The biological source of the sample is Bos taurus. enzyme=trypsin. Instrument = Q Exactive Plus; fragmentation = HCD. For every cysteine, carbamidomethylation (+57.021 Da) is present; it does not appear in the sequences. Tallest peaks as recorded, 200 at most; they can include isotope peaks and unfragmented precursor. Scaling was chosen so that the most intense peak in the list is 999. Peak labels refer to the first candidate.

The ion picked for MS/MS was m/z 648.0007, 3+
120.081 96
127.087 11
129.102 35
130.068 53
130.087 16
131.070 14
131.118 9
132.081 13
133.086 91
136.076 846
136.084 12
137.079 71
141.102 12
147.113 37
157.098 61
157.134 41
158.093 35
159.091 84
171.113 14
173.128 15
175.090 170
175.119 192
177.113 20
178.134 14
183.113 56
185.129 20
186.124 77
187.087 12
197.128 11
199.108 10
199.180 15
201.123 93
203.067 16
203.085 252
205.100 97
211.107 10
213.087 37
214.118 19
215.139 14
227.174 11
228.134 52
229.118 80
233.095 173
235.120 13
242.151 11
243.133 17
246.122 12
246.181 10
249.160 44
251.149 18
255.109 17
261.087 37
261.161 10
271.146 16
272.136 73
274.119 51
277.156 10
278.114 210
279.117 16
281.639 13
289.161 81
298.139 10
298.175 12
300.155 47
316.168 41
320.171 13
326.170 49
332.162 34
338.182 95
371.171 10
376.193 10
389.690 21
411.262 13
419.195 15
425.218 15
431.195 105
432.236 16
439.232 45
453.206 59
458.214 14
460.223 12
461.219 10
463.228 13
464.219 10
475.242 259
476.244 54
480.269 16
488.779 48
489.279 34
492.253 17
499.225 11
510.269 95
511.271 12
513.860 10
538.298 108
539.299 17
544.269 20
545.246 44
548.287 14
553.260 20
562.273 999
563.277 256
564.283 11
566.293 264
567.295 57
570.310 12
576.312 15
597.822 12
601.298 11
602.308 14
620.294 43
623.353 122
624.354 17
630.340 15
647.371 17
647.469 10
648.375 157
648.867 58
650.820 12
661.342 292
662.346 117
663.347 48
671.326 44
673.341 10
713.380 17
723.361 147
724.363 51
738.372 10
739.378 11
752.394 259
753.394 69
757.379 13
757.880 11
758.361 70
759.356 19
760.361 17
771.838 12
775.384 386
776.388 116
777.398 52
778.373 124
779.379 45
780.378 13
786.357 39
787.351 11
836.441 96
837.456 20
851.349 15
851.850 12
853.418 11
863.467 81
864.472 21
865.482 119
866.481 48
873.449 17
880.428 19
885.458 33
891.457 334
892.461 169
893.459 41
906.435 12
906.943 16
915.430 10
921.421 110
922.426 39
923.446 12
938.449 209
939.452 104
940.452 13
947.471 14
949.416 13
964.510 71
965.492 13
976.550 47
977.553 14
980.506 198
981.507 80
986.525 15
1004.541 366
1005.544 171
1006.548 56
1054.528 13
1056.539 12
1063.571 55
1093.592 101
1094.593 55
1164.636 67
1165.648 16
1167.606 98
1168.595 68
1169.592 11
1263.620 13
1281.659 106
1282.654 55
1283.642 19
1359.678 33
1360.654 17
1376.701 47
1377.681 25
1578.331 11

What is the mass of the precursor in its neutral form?
Subtract 1.00728 from the m/z and multiply the result by 3: 1940.980 Da.

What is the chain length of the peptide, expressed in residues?
Number of residues: 16.

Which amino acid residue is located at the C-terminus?
R, arginine.

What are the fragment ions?
ion	m/z
Y immonium	136.076
Y immonium isotope	137.079
y1-NH3	158.093
W immonium	159.091
y1	175.119
int NV-CO	186.124
int LI-CO	199.180
a2	201.123
int DS	203.067
b2-H2O	211.107
int PD	213.087
int NV	214.118
int LI	227.174
b2	229.118
int HP	235.120
int SW-CO	246.122
int IY-CO	249.160
int LH	251.149
y2-NH3	272.136
int SW	274.119
int IY	277.156
int YN	278.114
int YN isotope	279.117
y4^2+	281.639
y2	289.161
b3-H2O	298.139
int PDL	326.170
b7^2+	389.690
int DSLH	453.206
y3-NH3	458.214
y7-NH3^2+	461.219
int LHPD	463.228
y3	475.242
y3 isotope	476.244
a5	538.298
a5 isotope	539.299
y4-NH3	545.246
b5-H2O	548.287
y4	562.273
y4 isotope	563.277
y4 2nd isotope	564.283
b5	566.293
b5 isotope	567.295
y5	661.342
y5 isotope	662.346
y5 2nd isotope	663.347
y12^2+	757.379
y12^2+ isotope	757.880
y6-NH3	758.361
y6	775.384
y6 isotope	776.388
y6 2nd isotope	777.398
b7	778.373
b7 isotope	779.379
b7 2nd isotope	780.378
a8	863.467
a8 isotope	864.472
b8-H2O	873.449
b8	891.457
b8 isotope	892.461
b8 2nd isotope	893.459
y15-NH3^2+	906.435
y15-NH3^2+ isotope	906.943
y7-NH3	921.421
y7-NH3 isotope	922.426
y7	938.449
y7 isotope	939.452
y7 2nd isotope	940.452
a9	976.550
a9 isotope	977.553
b9-H2O	986.525
b9	1004.541
b9 isotope	1005.544
b9 2nd isotope	1006.548
b10	1167.606
b11	1281.659
b11 isotope	1282.654
y11-NH3	1359.678
y11	1376.701

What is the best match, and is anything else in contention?
* LDSLHPDLIYNVSWNR (confidence 99%)
Likely also present: MALDIEIATYR [z=2] - b2 203.085, b3 316.168, y2 338.182, b4 431.195, y3 439.232, y4 510.269, y5 623.353, y6 752.394, y7 865.482, y8 980.506, y9 1093.592